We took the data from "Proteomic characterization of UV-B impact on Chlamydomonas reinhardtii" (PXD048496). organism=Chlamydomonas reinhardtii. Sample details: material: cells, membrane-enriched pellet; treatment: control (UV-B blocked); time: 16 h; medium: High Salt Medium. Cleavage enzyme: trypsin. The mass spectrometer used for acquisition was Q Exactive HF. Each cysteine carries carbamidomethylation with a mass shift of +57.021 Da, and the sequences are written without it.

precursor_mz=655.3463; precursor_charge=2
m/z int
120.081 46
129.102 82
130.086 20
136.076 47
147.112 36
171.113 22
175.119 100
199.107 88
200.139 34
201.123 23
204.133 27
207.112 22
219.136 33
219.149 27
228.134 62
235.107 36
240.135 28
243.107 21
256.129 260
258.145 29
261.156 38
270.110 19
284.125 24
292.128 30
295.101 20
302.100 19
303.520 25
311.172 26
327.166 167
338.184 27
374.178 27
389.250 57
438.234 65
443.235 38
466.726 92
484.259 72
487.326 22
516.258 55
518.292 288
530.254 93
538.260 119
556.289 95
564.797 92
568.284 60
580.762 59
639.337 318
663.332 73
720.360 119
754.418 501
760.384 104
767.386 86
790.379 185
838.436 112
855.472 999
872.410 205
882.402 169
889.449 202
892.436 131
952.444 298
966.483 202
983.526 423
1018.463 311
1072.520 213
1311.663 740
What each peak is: {"175.119": "y1 +R", "389.250": "y3 +TI", "518.292": "y4 +E", "754.418": "y6 +VH", "855.472": "y7 +T", "983.526": "y8 +Q", "199.107": "b2 +(fo)-LG", "256.129": "b3 +G", "327.166": "b4 +A", "568.284": "b11^2", "838.436": "y7-NH3", "538.260": "b6-H2O", "171.113": "a2", "228.134": "a3", "201.123": "internal TV", "338.184": "internal TVH"}
Putative peptide: (fo)-LGGAQTVHETIR 0.90
Chemical formula: C55H92N18O19 | Error: -0.4 ppm | From protein: Coatomer subunit alpha (CHLRE_13g565850v5, A0A2K3CZA0) | Neutral mass: 1308.678 Da | Order not shown by the fragments: L1-G2, V7-H8, T10-I11